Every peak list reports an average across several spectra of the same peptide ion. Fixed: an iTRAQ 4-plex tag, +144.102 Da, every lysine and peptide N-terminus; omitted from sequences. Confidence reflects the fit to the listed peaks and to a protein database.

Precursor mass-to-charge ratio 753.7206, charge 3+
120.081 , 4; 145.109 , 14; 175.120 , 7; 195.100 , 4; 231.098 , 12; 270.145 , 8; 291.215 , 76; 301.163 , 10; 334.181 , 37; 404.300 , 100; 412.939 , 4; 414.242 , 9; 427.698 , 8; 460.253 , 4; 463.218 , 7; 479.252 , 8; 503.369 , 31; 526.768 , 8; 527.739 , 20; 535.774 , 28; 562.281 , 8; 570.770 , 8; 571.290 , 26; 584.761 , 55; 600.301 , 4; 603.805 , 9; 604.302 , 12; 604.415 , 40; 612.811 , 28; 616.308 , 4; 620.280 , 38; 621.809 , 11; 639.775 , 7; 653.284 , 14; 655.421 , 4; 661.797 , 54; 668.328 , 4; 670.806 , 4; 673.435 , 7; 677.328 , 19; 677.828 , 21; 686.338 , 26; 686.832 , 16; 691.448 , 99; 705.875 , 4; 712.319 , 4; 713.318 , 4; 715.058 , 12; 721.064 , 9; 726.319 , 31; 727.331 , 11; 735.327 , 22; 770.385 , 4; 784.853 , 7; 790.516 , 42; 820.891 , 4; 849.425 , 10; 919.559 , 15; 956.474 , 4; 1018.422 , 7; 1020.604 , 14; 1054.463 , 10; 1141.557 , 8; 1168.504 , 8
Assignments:
  291.215 y1 +K
  404.300 y2 +L
  503.369 y3 +V
  604.415 y4 +T
  691.448 y5 +S
  790.516 y6 +V
  919.559 y7 +E
  1020.604 y8 +T
  668.328 b4
  427.698 b6(2+) +GE
  463.218 b7(2+) +A
  1054.463 b8 +E
  527.739 b8(2+)
  1168.504 b9 +N
  584.761 b9(2+)
  620.280 b10(2+) +A
  670.806 b11(2+) +T
  735.327 b12(2+) +E
  784.853 b13(2+) +V
  673.435 y5-H2O
  301.163 b2-H3PO4
  535.774 b9-H3PO4(2+)
  571.290 b10-H3PO4(2+)
  621.809 b11-H3PO4(2+)
  661.797 b11-H2O(2+)
  686.338 b12-H3PO4(2+)
  726.319 b12-H2O(2+)
  721.064 prec-H3PO4(3+)
  231.098 int. TE
  414.242 int. SLRG
  145.109 tag ion
  686.832 b12-H3PO4(2+) isotope
Proposed sequence: S(+79.97)SLRGEAENATEVSTVLK 55%; alternatively SS(+79.97)LRGEAENATEVSTVLK 45%
These differ only in where the modification sits.
Taxon: Mus musculus

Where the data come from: Material from Mus musculus was analysed. Ions fragmented via HCD.